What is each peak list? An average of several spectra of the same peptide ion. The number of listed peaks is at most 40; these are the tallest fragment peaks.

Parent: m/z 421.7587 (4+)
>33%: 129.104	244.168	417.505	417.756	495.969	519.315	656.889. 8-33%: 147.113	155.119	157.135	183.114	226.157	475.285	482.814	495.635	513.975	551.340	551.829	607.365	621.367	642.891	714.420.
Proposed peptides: {"KAILRPIGSRHPNPK": "90%"}
Elemental formula: C75H130N26O18; Monoisotopic mass: 1683.0056 Da; Backbone bonds with an ion: 4 of 14; Species: Escherichia coli
Ion assignments: 129.104 -> y1-H2O | 147.113 -> y1 | 183.114 -> b2-NH3 | 226.157 -> y2-H2O | 244.168 -> y2 | 417.505 -> prec-NH3^4 | 417.756 -> prec-NH3^4 13C | 495.635 -> y13^3 | 495.969 -> y13^3 13C | 519.315 -> y14^3

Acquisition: The sample was obtained from Escherichia coli. Fragmentation | HCD.